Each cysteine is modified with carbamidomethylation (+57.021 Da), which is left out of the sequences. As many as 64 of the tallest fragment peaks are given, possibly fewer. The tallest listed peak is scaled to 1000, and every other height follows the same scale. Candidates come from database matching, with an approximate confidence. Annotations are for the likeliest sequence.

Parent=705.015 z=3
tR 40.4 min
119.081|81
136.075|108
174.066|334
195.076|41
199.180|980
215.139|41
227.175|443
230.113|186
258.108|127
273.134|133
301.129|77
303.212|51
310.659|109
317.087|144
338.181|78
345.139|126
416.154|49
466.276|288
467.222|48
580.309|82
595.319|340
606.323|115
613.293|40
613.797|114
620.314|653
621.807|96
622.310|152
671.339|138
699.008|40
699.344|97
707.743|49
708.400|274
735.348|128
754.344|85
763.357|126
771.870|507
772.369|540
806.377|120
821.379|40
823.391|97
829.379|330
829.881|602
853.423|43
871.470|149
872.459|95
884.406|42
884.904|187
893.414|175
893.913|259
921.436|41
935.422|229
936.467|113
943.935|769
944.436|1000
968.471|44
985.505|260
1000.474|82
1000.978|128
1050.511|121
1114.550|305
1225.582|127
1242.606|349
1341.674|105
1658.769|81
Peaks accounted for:
* 893.41 = y13 2+
* 943.94 = y14 2+ +T
* 1000.47 = y15 2+ +L
* 227.18 = b2 +LL
* 871.47 = b7
* 1242.61 = b10 +QEN
* 853.42 = y6-H2O
* 884.41 = y13-H2O 2+
* 884.90 = y13-NH3 2+
* 935.42 = y14-NH3 2+
* 1225.58 = b10-NH3
* 199.18 = a2
* 699.01 = precursor-H2O 3+
* 699.34 = precursor-NH3 3+
* 136.08 = imm. Y
* 893.91 = y13 2+ isotope
* 944.44 = y14 2+ isotope
* 1000.98 = y15 2+ isotope
Proposed peptides:
  LLTQ[Deamidated]EWVQENYLEYRQ: uncertain, 40%
  LLTQEWVQ[Deamidated]ENYLEYRQ: outside chance, 30%
  LLTQEWVQEN[Deamidated]YLEYRQ: outside chance, 10%
Observed mass: 2112.023 Da

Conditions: Sample from Homo sapiens. Fragmentation: HCD.